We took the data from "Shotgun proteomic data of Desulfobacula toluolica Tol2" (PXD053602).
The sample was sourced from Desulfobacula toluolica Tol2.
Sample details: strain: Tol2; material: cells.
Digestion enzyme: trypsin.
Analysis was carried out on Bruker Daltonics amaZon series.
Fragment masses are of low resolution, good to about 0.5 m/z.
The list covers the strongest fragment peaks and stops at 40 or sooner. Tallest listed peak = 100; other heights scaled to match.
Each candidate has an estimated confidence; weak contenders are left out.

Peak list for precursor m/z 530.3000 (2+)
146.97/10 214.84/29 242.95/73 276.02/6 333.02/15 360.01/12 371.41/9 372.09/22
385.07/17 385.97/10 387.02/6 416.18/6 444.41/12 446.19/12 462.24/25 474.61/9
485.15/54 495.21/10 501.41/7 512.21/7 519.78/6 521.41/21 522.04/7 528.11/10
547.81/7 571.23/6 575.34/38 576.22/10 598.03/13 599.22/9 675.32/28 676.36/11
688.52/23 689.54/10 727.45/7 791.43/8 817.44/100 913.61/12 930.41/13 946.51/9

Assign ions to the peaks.
y1: 146.97
b2: 242.95
y3: 333.02
b3: 372.09
y4: 462.24
b4: 485.15
prec-H2O 2+: 521.41
prec-NH3 2+: 522.04
y5: 575.34
y5 13C: 576.22
b5: 598.03
y6: 688.52
y6 13C: 689.54
b6: 727.45
y7: 817.44
b8: 913.61
y8: 946.51

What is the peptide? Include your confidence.
IEEIIESVK - 99%